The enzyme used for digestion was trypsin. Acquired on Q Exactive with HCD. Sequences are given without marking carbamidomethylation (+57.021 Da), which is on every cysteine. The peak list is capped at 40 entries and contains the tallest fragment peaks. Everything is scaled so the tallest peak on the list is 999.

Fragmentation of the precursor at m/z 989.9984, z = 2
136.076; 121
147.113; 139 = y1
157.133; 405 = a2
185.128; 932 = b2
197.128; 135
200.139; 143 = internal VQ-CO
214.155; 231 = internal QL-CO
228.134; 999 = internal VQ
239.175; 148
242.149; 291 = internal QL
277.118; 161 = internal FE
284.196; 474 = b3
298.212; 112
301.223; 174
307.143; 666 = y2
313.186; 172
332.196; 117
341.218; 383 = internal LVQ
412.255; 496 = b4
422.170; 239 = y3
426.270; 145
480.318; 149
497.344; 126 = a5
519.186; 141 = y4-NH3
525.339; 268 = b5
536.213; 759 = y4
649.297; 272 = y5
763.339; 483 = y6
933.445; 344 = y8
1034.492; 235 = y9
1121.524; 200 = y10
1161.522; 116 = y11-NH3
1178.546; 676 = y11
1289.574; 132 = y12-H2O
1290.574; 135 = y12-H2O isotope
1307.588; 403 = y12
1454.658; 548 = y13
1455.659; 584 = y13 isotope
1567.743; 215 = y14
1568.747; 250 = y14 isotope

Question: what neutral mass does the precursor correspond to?
Computed: 1977.982 Da. Method: (m/z − 1.00728) × 2.

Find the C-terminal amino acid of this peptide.
Residue: lysine (K).

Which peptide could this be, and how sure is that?
1. ALVQLFEGSTGLNINDCK	99%

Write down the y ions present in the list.
y1, y2, y3, y4, y5, y6, y8, y9, y10, y11, y12, y13 and y14.